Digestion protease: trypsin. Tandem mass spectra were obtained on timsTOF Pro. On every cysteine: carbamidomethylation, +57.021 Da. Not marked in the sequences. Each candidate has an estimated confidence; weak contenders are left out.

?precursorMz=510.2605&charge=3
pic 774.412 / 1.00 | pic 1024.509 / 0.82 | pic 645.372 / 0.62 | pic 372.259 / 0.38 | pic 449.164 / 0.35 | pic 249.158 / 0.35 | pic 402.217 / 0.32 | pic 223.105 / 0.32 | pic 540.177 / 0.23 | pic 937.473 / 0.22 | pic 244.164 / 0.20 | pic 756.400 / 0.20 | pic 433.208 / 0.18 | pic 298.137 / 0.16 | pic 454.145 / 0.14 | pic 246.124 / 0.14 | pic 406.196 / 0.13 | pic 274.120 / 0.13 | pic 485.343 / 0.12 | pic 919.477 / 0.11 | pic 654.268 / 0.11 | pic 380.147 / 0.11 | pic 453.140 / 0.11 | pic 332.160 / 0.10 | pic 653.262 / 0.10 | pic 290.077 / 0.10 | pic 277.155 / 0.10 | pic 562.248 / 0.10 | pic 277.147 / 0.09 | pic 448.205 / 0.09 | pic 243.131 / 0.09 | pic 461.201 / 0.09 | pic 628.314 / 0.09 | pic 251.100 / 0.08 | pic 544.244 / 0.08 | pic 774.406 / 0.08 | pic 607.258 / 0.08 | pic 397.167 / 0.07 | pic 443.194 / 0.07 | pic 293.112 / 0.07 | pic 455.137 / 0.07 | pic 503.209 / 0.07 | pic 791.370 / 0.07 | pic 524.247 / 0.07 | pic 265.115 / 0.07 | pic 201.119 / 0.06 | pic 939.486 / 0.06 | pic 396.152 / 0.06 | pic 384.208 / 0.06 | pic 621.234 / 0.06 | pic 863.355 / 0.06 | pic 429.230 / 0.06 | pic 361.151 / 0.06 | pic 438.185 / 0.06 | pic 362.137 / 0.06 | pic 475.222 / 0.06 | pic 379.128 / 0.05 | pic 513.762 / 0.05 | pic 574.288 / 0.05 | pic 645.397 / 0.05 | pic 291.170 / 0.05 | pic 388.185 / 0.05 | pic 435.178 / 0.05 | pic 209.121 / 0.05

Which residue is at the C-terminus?
Lysine, i.e. K.

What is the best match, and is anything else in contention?
* YLEVSYECLKPK - 99%

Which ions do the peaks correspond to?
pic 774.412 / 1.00 y(6) | pic 1024.509 / 0.82 y(8) | pic 645.372 / 0.62 y(5) | pic 372.259 / 0.38 y(3) | pic 449.164 / 0.35 ? | pic 249.158 / 0.35 a(2) | pic 402.217 / 0.32 int. CLK | pic 223.105 / 0.32 int. SY-CO | pic 540.177 / 0.23 int. SYEC | pic 937.473 / 0.22 y(7) | pic 244.164 / 0.20 y(2) | pic 756.400 / 0.20 y(6)-H2O | pic 433.208 / 0.18 ? | pic 298.137 / 0.16 ? | pic 454.145 / 0.14 ? | pic 246.124 / 0.14 int. CL-CO | pic 406.196 / 0.13 b(3) | pic 274.120 / 0.13 int. CL | pic 485.343 / 0.12 y(4) | pic 919.477 / 0.11 ? | pic 654.268 / 0.11 ? | pic 380.147 / 0.11 ? | pic 453.140 / 0.11 int. YEC | pic 332.160 / 0.10 ? | pic 653.262 / 0.10 ? | pic 290.077 / 0.10 int. EC | pic 277.155 / 0.10 b(2) | pic 562.248 / 0.10 ? | pic 277.147 / 0.09 ? | pic 448.205 / 0.09 ? | pic 243.131 / 0.09 int. LE | pic 461.201 / 0.09 ? | pic 628.314 / 0.09 ? | pic 251.100 / 0.08 int. SY | pic 544.244 / 0.08 ? | pic 774.406 / 0.08 ? | pic 607.258 / 0.08 ? | pic 397.167 / 0.07 ? | pic 443.194 / 0.07 ? | pic 293.112 / 0.07 int. YE | pic 455.137 / 0.07 ? | pic 503.209 / 0.07 ? | pic 791.370 / 0.07 ? | pic 524.247 / 0.07 ? | pic 265.115 / 0.07 int. YE-CO | pic 201.119 / 0.06 ? | pic 939.486 / 0.06 ? | pic 396.152 / 0.06 ? | pic 384.208 / 0.06 ? | pic 621.234 / 0.06 ? | pic 863.355 / 0.06 ? | pic 429.230 / 0.06 int. LEVS | pic 361.151 / 0.06 ? | pic 438.185 / 0.06 ? | pic 362.137 / 0.06 ? | pic 475.222 / 0.06 ? | pic 379.128 / 0.05 ? | pic 513.762 / 0.05 ? | pic 574.288 / 0.05 b(5)-H2O | pic 645.397 / 0.05 ? | pic 291.170 / 0.05 ? | pic 388.185 / 0.05 b(3)-H2O | pic 435.178 / 0.05 ? | pic 209.121 / 0.05 ?